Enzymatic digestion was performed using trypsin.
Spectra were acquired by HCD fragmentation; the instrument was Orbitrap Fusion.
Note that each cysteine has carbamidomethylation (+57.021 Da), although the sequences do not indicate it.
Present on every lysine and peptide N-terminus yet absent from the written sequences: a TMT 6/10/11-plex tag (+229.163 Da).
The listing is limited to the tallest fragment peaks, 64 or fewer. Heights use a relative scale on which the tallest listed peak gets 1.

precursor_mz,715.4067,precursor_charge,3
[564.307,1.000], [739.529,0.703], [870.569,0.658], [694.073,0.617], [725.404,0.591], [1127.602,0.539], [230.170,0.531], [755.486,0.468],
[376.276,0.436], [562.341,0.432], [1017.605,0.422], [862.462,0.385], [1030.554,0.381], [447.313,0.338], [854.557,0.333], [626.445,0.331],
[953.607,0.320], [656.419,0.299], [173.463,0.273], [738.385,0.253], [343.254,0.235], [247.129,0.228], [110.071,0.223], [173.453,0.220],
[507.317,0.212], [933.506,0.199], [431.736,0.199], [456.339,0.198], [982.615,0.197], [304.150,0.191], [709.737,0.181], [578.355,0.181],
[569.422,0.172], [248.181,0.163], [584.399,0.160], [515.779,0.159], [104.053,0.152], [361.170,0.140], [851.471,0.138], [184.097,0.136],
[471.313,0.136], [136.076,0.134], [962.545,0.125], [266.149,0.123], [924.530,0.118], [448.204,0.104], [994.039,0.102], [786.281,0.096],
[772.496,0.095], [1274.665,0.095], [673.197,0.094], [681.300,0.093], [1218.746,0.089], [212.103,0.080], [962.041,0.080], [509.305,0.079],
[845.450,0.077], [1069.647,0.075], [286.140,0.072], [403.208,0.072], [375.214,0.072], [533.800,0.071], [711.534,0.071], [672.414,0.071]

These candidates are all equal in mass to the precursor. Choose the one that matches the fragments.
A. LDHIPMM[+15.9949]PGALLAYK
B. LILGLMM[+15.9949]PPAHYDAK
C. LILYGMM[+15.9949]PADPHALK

LILGLMM[+15.9949]PPAHYDAK, candidate B. b and y ions that find a matching peak: 2 for A, 18 for B and 4 for C.

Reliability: confident
Ions assigned:
104.05,imm M
110.07,imm H
136.08,imm Y
230.17,tag ion
266.15,int. PPA
343.25,b(1)
376.28,y(1)
403.21,int. PPAH
431.74,y(5)^2
447.31,y(2)
456.34,b(2)
515.78,y(7)^2
562.34,y(3)
564.31,y(8)^2
569.42,b(3)
626.45,b(4)
681.30,int. PPAHYD
694.07,prec-64^3
709.74,prec-17^3
711.53,a(5)
725.40,y(4)
739.53,b(5)
862.46,y(5)
870.57,b(6)
933.51,y(6)
953.61,b(7)-64
1017.61,b(7)
1030.55,y(7)
1127.60,y(8)
1218.75,b(10)-64